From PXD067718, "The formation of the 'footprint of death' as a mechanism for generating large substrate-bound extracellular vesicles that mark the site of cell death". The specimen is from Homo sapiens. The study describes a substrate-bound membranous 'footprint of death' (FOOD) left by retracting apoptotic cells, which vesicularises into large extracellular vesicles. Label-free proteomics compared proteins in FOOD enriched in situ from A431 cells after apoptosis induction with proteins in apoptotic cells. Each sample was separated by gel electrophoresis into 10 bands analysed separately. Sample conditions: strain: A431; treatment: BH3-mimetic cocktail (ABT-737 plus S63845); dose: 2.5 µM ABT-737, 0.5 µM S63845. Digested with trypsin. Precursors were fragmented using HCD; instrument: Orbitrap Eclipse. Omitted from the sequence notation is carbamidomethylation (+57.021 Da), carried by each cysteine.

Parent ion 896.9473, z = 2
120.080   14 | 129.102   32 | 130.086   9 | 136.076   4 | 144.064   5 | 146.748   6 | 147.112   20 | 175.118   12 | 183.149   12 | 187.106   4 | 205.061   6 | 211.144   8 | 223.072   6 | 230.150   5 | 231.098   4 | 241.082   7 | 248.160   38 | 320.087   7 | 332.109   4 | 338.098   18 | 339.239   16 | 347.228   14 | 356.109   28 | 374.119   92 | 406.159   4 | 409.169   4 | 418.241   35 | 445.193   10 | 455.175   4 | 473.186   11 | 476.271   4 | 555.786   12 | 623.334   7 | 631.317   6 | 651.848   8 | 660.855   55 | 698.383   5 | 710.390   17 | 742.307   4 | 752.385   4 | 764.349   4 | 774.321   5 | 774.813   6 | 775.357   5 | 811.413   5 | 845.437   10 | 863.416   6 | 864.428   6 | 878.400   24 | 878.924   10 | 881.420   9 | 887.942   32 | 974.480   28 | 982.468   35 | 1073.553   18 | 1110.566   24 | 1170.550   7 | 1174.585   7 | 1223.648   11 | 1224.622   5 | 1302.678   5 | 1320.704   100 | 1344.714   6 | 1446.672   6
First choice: (+42.01)-ESDVPLKTEEFEVTK (prob. 0.85); else anything else (prob. 0.15)
Mass error: +1.2 ppm
Explained intensity: 73%
Bonds covered: 12 of 14
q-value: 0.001
Measured neutral mass: 1791.880 Da
Identified fragments: imm(F) at 120.080 | y1-H2O at 129.102 | y1-NH3 at 130.086 | a1 at 144.064 | y1 at 147.112 | internal PL-CO at 183.149 | internal PL at 211.144 | y2-H2O at 230.150 | a2 at 231.098 | b2-H2O at 241.082 | y2 at 248.160 | internal PLK at 339.239 | y3 at 347.228 | b3-H2O at 356.109 | b3 at 374.119 | internal EEF at 406.159 | a4 at 445.193 | b4-H2O at 455.175 | b4 at 473.186 | y4 at 476.271 | y9++ at 555.786 | y5 at 623.334 | y11-H2O++ at 651.848 | y11++ at 660.855 | y12++ at 710.390 | y6 at 752.385 | b7 at 811.413 | y7-H2O at 863.416 | y7 at 881.420 | parent-H2O++ at 887.942 | y8 at 982.468 | y9 at 1110.566 | b10 at 1170.550 | y10 at 1223.648 | y11-H2O at 1302.678 | y11 at 1320.704 | b12 at 1446.672